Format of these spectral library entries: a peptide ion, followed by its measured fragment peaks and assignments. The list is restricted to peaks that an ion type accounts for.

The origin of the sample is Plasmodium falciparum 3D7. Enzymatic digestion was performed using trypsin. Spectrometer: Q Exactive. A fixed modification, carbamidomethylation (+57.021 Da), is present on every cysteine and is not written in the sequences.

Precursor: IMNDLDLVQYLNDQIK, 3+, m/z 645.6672
1120.602: 99 "y9"
1021.532: 333 "y8"
1004.507: 536 "y8-17"
1003.523: 384 "y8-18"
893.473: 914 "y7"
815.399: 213 "b7"
798.371: 134 "b7-17"
730.409: 771 "y6"
702.312: 613 "b6"
685.286: 226 "b6-17"
617.326: 844 "y5"
600.298: 167 "y5-17"
587.286: 93 "b5"
506.226: 97 "int YLND"
474.203: 353 "b4"
471.220: 260 "int LNDQ"
458.189: 533 "int NDLD"
457.177: 108 "b4-17"
388.256: 221 "y3"
370.245: 148 "y3-18"
361.118: 346 "int MND"
358.136: 473 "int NDQ"
343.162: 433 "int NDL"
342.203: 240 "int LDL"
341.219: 93 "int LVQ"
328.187: 96 "int DLV"
277.155: 99 "int YL"
260.197: 240 "y2"
249.160: 209 "int YL-28"
246.091: 126 "int MN"
245.132: 205 "b2"
244.093: 198 "int DQ"
230.078: 417 "int ND"
228.135: 351 "int VQ"
217.137: 508 "a2"
213.160: 99 "int LV"
185.165: 105 "int LV-28"
147.113: 328 "y1"
136.076: 1000 "imm Y"
Chance of being right: 99%